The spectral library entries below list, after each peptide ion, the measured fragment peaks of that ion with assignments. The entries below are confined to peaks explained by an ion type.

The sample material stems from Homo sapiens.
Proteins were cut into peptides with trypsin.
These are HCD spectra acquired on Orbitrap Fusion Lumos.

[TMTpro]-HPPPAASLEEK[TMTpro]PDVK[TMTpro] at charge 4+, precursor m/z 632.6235
    [110.0713,7] Imm-H
    [221.6402,7] b_1++
    [266.1498,4] int. PPA
    [270.1666,20] b_2++
    [305.2143,15] tag ion
    [337.1869,4] int. PPAA
    [363.2027,6] int. PPPA
    [381.7377,4] y_4++
    [402.7383,11] b_5++
    [414.2785,24] a_1
    [434.2394,7] int. PPPAA
    [438.2566,10] b_6++
    [442.2735,100] b_1
    [451.3205,19] y_1
    [472.7669,11] b_7-H2O++
    [529.3095,6] b_8-H2O++
    [539.3256,5] b_2
    [550.3886,15] y_2
    [562.3524,5] int. EK[TMTpro]
    [589.3411,4] b_11+++
    [597.8887,8] y_5++
    [602.8357,5] b_9++
    [662.4112,6] y_6++
    [663.7219,29] y_13+++
    [667.3594,4] b_10++
    [691.3945,6] int. EEK[TMTpro]
    [696.0726,18] y_14+++
    [726.9312,10] y_7++
    [762.4683,38] y_4
    [783.4741,6] y_8++
    [826.9895,13] y_9++
    [862.5052,11] y_10++
    [898.0264,6] y_11++
    [946.5524,19] y_12++
    [995.0792,6] y_13++
Assignment confidence: secure

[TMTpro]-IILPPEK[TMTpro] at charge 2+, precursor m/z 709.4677
    [305.2143,7] tag ion
    [387.7379,3] y_4++
    [390.3038,11] a_1
    [418.2988,30] b_1
    [451.3203,8] y_1
    [503.3881,3] a_2
    [531.3829,36] b_2
    [580.3629,3] y_2
    [616.4721,4] a_3
    [644.4671,43] b_3
    [677.4157,15] y_3
    [741.5200,1] b_4
    [756.4576,2] y_4-H2O
    [774.4680,100] y_4
    [887.5524,12] y_5
    [967.6143,1] b_6
    [1000.6364,5] y_6
Assignment confidence: secure

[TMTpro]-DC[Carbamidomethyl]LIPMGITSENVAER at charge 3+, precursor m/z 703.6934
    [175.1188,8] y_1
    [201.1053,21] int. PM-CO
    [229.1003,9] int. PM
    [286.1218,29] int. PMG
    [304.1614,2] y_2
    [375.1986,5] y_3
    [399.2061,4] int. IPMG
    [420.2413,10] b_1
    [474.2672,3] y_4
    [500.2531,2] int. PMGIT
    [552.2772,5] a_2
    [580.2721,58] b_2
    [588.3099,10] y_5
    [652.3188,10] y_12++
    [665.3613,22] a_3
    [693.3561,100] b_3
    [717.3522,9] y_6
    [778.4449,12] a_4
    [804.3840,25] y_7
    [806.4402,72] b_4
    [887.4207,2] y_8-H2O
    [905.4316,57] y_8
    [1018.5148,9] y_9
    [1034.5321,2] b_6
    [1057.5259,3] y_10-H2O
    [1075.5365,51] y_10
    [1091.5548,4] b_7
    [1206.5770,19] y_11
    [1285.6188,4] y_12-H2O
    [1303.6299,90] y_12
Assignment confidence: secure